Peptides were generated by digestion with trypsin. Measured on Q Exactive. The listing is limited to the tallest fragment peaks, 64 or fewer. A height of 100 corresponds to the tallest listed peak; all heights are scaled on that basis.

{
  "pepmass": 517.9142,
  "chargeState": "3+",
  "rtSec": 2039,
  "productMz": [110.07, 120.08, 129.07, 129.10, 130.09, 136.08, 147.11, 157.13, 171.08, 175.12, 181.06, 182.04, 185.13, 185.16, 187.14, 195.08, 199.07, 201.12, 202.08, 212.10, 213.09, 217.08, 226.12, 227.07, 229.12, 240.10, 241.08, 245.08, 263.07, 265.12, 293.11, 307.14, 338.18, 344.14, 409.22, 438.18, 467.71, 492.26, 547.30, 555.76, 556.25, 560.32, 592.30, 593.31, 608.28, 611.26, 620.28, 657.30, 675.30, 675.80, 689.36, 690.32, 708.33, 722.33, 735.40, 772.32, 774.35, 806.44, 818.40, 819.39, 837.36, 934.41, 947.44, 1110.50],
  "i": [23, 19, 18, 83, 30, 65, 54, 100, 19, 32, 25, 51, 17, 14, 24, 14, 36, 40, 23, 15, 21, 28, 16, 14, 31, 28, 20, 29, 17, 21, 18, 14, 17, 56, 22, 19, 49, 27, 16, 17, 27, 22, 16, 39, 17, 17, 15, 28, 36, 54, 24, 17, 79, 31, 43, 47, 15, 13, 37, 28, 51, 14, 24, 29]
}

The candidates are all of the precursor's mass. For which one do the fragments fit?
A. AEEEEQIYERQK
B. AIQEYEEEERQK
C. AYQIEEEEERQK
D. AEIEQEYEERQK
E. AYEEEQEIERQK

B = AIQEYEEEERQK.

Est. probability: 99%
Annotation: 157.13 a2, 129.10 y1-H2O, 136.08 Y immonium, 675.80 y10-NH3++, 147.11 y1, 818.40 y6, 675.30 y10-H2O++, 130.09 y1-NH3, 1110.50 y8, 947.44 y7, 689.36 y5, 560.32 y4, 555.76 y8++, 185.13 b2, 620.28 y9++